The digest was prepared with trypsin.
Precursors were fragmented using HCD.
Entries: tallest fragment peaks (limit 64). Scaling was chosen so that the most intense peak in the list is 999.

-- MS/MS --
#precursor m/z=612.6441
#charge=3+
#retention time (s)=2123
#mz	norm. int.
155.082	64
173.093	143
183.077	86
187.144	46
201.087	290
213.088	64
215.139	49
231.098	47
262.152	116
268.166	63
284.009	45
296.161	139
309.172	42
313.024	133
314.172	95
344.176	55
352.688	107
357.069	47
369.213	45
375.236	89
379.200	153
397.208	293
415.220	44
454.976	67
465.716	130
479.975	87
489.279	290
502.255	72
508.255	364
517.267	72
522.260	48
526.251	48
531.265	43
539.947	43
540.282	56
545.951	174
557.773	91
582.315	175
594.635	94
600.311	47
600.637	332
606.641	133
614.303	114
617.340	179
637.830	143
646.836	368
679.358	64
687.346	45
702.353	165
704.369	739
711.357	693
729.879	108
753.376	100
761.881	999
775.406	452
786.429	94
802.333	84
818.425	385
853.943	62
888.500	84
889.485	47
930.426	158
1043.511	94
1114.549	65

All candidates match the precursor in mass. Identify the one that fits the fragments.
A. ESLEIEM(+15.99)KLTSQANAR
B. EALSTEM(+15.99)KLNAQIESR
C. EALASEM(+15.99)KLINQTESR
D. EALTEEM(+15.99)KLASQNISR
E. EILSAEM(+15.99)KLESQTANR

Result: D, EALTEEM(+15.99)KLASQNISR.

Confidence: 0.99
Matched peaks: a2 at 173.093, b2-H2O at 183.077, internal LT-CO at 187.144, b2 at 201.087, internal TE-H2O at 213.088, internal LT at 215.139, internal TE at 231.098, y2 at 262.152, b3-H2O at 296.161, y5²⁺ at 309.172, b3 at 314.172, y6-NH3²⁺ at 344.176, y6²⁺ at 352.688, y3 at 375.236, y7-H2O²⁺ at 379.200, b4-H2O at 397.208, b4 at 415.220, b8-H2O²⁺ at 465.716, y4 at 489.279, y13³⁺ at 508.255, b9-H2O²⁺ at 522.260, b5-H2O at 526.251, b9²⁺ at 531.265, y14³⁺ at 545.951, b10-H2O²⁺ at 557.773, y10²⁺ at 582.315, y5-NH3 at 600.311, precursor-H2O³⁺ at 606.641, y5 at 617.340, y11-H2O²⁺ at 637.830, y11²⁺ at 646.836, y12-CH4SO²⁺ at 679.358, y6-NH3 at 687.346, y12-H2O²⁺ at 702.353, y6 at 704.369, y12²⁺ at 711.357, y13-CH4SO²⁺ at 729.879, y13²⁺ at 761.881, y7 at 775.406, y14-CH4SO²⁺ at 786.429, b7-H2O at 802.333, y14²⁺ at 818.425, y15²⁺ at 853.943, b8-H2O at 930.426, b9-H2O at 1043.511, b10-H2O at 1114.549